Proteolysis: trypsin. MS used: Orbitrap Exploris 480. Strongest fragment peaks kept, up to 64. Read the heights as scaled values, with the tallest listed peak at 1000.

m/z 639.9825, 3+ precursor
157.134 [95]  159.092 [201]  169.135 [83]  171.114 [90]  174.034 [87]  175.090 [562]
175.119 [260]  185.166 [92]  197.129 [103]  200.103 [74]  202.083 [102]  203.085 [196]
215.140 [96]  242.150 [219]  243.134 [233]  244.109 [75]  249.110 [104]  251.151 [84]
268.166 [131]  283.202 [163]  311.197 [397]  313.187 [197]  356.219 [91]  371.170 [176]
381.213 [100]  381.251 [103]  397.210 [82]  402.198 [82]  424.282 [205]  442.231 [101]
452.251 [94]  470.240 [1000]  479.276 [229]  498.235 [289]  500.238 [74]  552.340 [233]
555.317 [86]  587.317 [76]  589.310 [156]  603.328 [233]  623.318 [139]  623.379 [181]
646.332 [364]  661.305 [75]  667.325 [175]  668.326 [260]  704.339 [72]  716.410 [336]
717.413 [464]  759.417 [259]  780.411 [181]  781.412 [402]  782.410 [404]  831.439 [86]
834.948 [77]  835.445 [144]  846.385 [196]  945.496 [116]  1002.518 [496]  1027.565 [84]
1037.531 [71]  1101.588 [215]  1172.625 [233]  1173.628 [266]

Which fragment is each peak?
{"y3 +SFK": 381.21, "y4 +A": 452.25, "y5 +H": 589.31, "y6 +G": 646.33, "y7 +L": 759.42, "y8 +W": 945.50, "y9 +G": 1002.52, "y10 +V": 1101.59, "y11 +A": 1172.63, "b2 +AM": 203.09, "a2": 175.09, "internal-GIA": 242.15, "Imm-W": 159.09, "y11 isotope": 1173.63}

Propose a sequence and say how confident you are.
AMNSGDGIAVGWLGHASFK, firm

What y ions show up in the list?
y3, y4, y5, y6, y7, y8, y9, y10 and y11.